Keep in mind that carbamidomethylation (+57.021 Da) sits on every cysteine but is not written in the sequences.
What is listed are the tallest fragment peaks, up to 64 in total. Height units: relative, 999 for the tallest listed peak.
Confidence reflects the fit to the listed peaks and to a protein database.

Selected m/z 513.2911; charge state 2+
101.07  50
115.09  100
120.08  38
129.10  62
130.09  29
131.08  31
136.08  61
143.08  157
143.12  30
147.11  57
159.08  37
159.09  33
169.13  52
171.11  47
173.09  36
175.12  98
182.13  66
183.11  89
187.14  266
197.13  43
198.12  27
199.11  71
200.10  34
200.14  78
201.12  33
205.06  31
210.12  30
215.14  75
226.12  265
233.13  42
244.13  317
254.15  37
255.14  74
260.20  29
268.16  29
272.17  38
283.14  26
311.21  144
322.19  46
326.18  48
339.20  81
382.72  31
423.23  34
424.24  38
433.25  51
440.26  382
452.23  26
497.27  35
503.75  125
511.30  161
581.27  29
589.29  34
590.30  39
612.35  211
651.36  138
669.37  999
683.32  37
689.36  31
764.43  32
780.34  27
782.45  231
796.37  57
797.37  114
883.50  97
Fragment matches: a2 (115.09), internal GT-CO (131.08), b2 (143.08), internal LG-CO (143.12), internal GT (159.08), internal LG (171.11), internal AT (173.09), y1 (175.12), internal TL-CO (187.14), internal TL-H2O (197.13), internal TL (215.14), b3-H2O (226.12), b3 (244.13), y2-NH3 (255.14), y2 (272.17), y3-NH3 (326.18), b4-H2O (339.20), y8-H2O++ (382.72), y4-NH3 (423.23), y9-H2O++ (433.25), y4 (440.26), b6-H2O (497.27), y5 (511.30), y6 (612.35), y7-H2O (651.36), y7 (669.37), y8 (782.45), y9 (883.50)
Matches:
1. AATLGTAPAPR - 0.99
Modifications: none | Monoisotopic mass: 1024.5665 Da | Error: +1.1 ppm | Cleavages seen: 8 of 10 | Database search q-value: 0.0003 | Source protein: Uncharacterized protein (MARPO_0031s0090, A0A2R6X7N6) | Residues: 183-193

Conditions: Derived from Marchantia polymorpha. The sample: run type: fraction series; material: thallus with rhizoids; pooled conditions: Tak-1, Tak-2, Mpfer-1, Mpmri-1; extract: strong cation exchange fractionation; fraction: SCX fraction 5. The proteins underwent trypsin digestion. Setup: Q Exactive Plus, HCD.